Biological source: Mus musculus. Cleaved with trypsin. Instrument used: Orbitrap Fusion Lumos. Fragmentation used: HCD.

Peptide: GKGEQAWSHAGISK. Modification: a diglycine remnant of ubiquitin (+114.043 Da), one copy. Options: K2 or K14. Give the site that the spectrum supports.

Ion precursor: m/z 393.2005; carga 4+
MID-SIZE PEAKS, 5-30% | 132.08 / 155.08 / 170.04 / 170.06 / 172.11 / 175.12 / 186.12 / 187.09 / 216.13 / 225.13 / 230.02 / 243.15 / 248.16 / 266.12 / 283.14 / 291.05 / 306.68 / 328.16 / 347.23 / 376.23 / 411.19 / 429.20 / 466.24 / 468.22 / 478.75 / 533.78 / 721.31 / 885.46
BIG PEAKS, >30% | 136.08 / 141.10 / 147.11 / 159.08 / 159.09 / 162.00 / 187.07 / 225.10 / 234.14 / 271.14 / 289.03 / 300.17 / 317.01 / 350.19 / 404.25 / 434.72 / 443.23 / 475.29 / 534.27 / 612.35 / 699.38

The site turns out to be K2: GK[+114.0429]GEQAWSHAGISK. There is a fit between y2 at 234.14, y5 at 475.29 and y7 at 699.38 and K2, and none between y2 at 234.14, y5 at 475.29 and y7 at 699.38 and K14.

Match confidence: confident, 99%
Fragment matches: 147.11 -> y1, 159.08 -> int(GE-CO), 159.09 -> imm W, 187.07 -> int(GE), 216.13 -> y2-H2O, 225.10 -> int(SH), 234.14 -> y2, 266.12 -> int(HAG), 283.14 -> b2-NH3, 300.17 -> b2, 306.68 -> y6(2+), 347.23 -> y3, 350.19 -> y7(2+), 404.25 -> y4, 434.72 -> y8-NH3(2+), 443.23 -> y8(2+), 468.22 -> b4-H2O, 475.29 -> y5, 478.75 -> y9(2+), 533.78 -> y10-H2O(2+), 534.27 -> y10-NH3(2+), 612.35 -> y6, 699.38 -> y7, 885.46 -> y8